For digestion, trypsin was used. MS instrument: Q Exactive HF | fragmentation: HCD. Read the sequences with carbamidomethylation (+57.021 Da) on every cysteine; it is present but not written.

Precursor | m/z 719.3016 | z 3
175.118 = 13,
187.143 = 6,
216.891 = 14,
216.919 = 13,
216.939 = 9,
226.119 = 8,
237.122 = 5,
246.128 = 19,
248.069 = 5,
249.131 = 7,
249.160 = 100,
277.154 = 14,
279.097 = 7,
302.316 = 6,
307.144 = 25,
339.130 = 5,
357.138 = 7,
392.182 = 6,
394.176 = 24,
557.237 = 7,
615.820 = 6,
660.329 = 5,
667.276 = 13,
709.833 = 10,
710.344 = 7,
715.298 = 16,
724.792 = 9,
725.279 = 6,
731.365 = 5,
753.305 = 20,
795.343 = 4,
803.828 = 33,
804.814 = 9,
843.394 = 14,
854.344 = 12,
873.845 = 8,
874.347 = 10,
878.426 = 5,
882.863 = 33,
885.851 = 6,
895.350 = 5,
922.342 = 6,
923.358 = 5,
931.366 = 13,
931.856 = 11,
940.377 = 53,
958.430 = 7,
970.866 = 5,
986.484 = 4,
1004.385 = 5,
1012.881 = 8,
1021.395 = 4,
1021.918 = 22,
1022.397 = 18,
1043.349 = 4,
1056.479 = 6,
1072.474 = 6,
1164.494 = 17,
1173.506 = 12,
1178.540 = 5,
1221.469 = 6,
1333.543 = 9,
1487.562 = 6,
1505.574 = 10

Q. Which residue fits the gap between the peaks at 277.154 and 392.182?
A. Difference 115.028, in line with aspartate (D) (residue mass 115.027).

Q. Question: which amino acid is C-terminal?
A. K = lysine.

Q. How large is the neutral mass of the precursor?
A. The value is 2154.883 Da, the product of (m/z − 1.00728) and 3.

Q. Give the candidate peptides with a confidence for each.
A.
1. IYDGTTGDCTNDKGTYSCK	99%

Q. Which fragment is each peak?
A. 248.069 int(SC); 249.160 a_2; 277.154 b_2; 279.097 int(YD); 307.144 y_2; 392.182 b_3; 394.176 y_3; 557.237 y_4; 667.276 y_11++; 715.298 y_6; 724.792 y_12++; 753.305 y_13++; 803.828 y_14++; 843.394 y_7; 854.344 y_15++; 873.845 y_16-H2O++; 874.347 y_16-NH3++; 882.863 y_16++; 931.366 y_17-H2O++; 931.856 y_17-NH3++; 940.377 y_17++; 958.430 y_8; 1021.918 y_18++; 1072.474 y_9; 1173.506 y_10; 1333.543 y_11; 1505.574 y_13

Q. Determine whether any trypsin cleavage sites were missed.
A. 1: after K13.

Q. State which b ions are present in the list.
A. b2 and b3.